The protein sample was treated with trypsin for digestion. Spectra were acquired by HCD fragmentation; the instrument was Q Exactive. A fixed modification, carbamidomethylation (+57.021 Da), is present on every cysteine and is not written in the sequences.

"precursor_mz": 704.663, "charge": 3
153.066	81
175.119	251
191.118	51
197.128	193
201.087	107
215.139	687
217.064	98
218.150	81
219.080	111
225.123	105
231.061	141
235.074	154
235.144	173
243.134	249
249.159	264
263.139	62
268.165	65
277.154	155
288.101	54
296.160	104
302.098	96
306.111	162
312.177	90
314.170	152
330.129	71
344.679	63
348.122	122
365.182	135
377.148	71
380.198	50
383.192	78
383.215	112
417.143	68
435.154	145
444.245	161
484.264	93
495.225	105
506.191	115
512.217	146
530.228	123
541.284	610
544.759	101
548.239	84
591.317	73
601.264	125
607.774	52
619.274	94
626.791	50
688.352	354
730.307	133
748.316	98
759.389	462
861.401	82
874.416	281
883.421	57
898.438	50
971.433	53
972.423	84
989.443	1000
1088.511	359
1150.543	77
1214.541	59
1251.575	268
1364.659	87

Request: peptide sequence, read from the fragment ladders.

The 3+ precursor at m/z 704.663 corresponds to a neutral mass of 2110.967 Da.

y series read C-terminus first; origin at water plus a proton (19.018):
y1 175.119: +156.101 = R
y2 312.177: +137.058 = H
y3 383.215: +71.038 = A
y4 484.264: +101.049 = T
y5 541.284: +57.020 = G
y6 688.352: +147.068 = F
y7 759.389: +71.037 = A
y8 874.416: +115.027 = D
y9 989.443: +115.027 = possibly D
y10 1088.511: +99.068 = V
y11 1251.575: +163.064 = Y
y12 1364.659: +113.084 = L/I
Step from the final y ion to the whole peptide (MH+): 747.32 = an unassigned stretch

b ladder as read from the N-terminus, with a proton (1.007) as the base:
b2 243.134: +242.127 = a gap that could be E + L/I, or K + N
b3 314.170: +71.036 = A
b5 548.239: +234.069 = a gap that could be M(+15.99) + S
b6 619.274: +71.035 = A
b7 748.316: +129.042 = E
b8 861.401: +113.085 = L/I

That gives [242.127 Da]A[234.069 Da]AELYV[115.027 Da]DAFGTAHR; these steps do not settle the rest. Read L as L or I.

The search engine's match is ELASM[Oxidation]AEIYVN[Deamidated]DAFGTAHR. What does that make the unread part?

EL weighs 242.127, for the gap of 242.127.
SM[Oxidation] weighs 234.067, for the gap of 234.069.
N[Deamidated] weighs 115.027, for the gap of 115.027.
Peptide mass: 2110.963 Da (calculated).

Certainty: confident
Labelled peaks:
175.12	y1
312.18	y2
383.22	y3
484.26	y4
541.28	y5
688.35	y6
344.68	y6++
759.39	y7
380.20	y7++
874.42	y8
989.44	y9
495.23	y9++
1088.51	y10
544.76	y10++
1251.58	y11
1364.66	y12
243.13	b2
314.17	b3
548.24	b5
619.27	b6
748.32	b7
861.40	b8
971.43	y9-H2O
972.42	y9-NH3
225.12	b2-H2O
296.16	b3-H2O
383.19	b4-H2O
530.23	b5-H2O
601.26	b6-H2O
730.31	b7-H2O
215.14	a2
201.09	internal AE
217.06	internal SM[Oxidation]-H2O
219.08	internal M[Oxidation]A
231.06	internal N[Deamidated]D
235.07	internal SM[Oxidation]
235.14	internal YV-CO
249.16	internal IY-CO
263.14	internal YV
277.15	internal IY
288.10	internal ASM[Oxidation]-H2O
302.10	internal N[Deamidated]DA
306.11	internal ASM[Oxidation]
330.13	internal VN[Deamidated]D
348.12	internal M[Oxidation]AE
377.15	internal ASM[Oxidation]A
435.15	internal SM[Oxidation]AE